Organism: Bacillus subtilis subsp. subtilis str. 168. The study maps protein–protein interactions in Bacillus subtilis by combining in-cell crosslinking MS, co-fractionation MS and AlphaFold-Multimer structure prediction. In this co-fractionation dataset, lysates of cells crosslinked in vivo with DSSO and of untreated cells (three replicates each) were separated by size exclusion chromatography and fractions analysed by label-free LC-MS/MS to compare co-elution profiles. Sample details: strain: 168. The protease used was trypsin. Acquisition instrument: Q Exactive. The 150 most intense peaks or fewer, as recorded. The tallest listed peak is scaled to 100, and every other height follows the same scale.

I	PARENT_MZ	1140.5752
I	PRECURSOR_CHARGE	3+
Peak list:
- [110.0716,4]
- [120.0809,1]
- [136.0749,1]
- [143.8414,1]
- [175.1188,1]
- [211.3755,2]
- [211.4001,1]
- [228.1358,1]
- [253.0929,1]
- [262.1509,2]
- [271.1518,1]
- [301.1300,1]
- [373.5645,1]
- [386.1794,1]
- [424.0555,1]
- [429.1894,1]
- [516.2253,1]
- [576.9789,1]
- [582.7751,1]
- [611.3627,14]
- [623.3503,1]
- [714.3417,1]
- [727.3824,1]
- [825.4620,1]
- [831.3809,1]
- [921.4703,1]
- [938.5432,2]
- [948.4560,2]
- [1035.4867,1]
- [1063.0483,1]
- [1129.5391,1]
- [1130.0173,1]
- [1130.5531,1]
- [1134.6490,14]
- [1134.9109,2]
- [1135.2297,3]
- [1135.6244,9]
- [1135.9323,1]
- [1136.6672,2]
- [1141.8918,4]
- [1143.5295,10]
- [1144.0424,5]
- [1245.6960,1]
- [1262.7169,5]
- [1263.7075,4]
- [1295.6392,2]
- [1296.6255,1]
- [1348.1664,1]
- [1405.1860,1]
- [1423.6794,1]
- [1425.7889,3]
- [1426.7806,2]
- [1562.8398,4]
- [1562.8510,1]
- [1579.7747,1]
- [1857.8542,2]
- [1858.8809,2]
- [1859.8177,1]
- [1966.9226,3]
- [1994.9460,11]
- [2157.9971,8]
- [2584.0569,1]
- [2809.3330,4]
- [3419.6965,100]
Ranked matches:
1) NRDTVQYASFLGAGVYDHYQPVIVDHVISR | high
PTMs: none; Calculated monoisotopic mass: 3418.7058 Da; Intensity explained: 82%; Cleavages seen: 17 of 29; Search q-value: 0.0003; Organism: Bacillus subtilis
Explained peaks:
* 110.0716 = H immonium
* 120.0809 = F immonium
* 136.0749 = Y immonium
* 175.1188 = y1
* 228.1358 = internal VQ
* 253.0929 = internal DH
* 262.1509 = y2
* 271.1518 = b2
* 301.1300 = internal HY
* 386.1794 = b3
* 429.1894 = internal HYQ
* 582.7751 = b10-H2O(2+)
* 611.3627 = y5
* 623.3503 = y11-NH3(2+)
* 714.3417 = b6
* 825.4620 = y7
* 938.5432 = y8
* 948.4560 = b8
* 1035.4867 = b9
* 1063.0483 = y19(2+)
* 1134.6490 = y10
* 1134.9109 = precursor-NH3(3+)
* 1143.5295 = b20(2+)
* 1245.6960 = y11-NH3
* 1262.7169 = y11
* 1295.6392 = b11
* 1405.1860 = b25(2+)
* 1423.6794 = b13
* 1425.7889 = y12
* 1426.7806 = y12+i
* 1562.8398 = y13
* 1579.7747 = b15
* 1857.8542 = b17
* 1994.9460 = b18
* 2157.9971 = b19
* 2809.3330 = b25
* 3419.6965 = precursor